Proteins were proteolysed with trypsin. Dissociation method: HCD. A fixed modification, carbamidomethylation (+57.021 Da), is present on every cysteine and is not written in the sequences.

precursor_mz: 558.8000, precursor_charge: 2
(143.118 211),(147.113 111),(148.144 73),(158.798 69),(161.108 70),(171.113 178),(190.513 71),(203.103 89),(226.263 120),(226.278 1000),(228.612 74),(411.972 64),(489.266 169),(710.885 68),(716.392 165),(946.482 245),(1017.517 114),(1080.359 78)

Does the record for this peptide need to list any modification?
The answer is no.

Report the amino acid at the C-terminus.
K (lysine).

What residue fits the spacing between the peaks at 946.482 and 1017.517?
The difference is 71.035, which corresponds to alanine (A), residue mass 71.037.

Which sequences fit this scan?
VATENLDNIK
Assignment confidence: 99%

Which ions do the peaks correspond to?
y1 at 147.113; y4 at 489.266; y6 at 716.392; y8 at 946.482; y9 at 1017.517; b2 at 171.113; a2 at 143.118

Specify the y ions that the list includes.
y1, y4, y6, y8 and y9.

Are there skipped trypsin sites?
The peptide contains none.